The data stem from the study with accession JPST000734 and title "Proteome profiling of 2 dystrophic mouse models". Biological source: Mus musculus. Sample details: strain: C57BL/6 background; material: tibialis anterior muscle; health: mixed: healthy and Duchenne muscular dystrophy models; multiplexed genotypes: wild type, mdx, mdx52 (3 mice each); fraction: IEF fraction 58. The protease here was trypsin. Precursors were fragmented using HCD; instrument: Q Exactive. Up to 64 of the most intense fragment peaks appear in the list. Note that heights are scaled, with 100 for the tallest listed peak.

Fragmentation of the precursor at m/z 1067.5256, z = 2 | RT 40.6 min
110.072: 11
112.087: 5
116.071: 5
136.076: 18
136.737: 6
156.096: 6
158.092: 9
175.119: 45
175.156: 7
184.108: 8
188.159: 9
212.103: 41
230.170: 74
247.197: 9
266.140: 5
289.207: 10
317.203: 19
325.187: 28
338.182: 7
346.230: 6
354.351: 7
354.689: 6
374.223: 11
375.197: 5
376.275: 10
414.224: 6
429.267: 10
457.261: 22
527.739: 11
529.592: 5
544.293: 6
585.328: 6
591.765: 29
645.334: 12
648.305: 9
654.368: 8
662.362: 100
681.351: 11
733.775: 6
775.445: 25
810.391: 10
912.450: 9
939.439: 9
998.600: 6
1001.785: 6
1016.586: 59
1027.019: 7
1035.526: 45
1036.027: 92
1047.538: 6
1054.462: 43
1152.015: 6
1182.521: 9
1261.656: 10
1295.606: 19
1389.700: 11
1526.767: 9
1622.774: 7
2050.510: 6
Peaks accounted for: y1 (175.119), y2 (338.182), y5 (662.362), y6 (775.445), y8 (1016.586), y11 (1389.700), y12 (1526.767), b1 (317.203), b2 (374.223), y1-17 (158.092), y5-17 (645.334), b3-64 (457.261), b4-64 (544.293), b5-64 (681.351), b6-64 (810.391), b7-64 (939.439), b8-64 (1054.462), b9-64 (1182.521), b10-64 (1295.606), a1 (289.207), a2 (346.230), precursor-64^2+ (1035.526), int IPN (325.187), imm. H (110.072), imm. R-17 (112.087), imm. Y (136.076), intact tag (230.170), precursor-64^2+ M+1 (1036.027)
Assignment: (tmt)-SGM(ox)SHEEDQLIPNLYR
How sure: 99%
Other possibilities: nothing close
Molecular formula: C88[13C]4H145N24[15N]O31S | Calculated mass: 2133.0364 Da | Share of listed intensity explained: 73% | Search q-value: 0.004 | From protein: Pre-mRNA-processing-splicing factor 8 (Prpf8, Q99PV0) | Taxon: Mus musculus | Observed mass: 2133.037 Da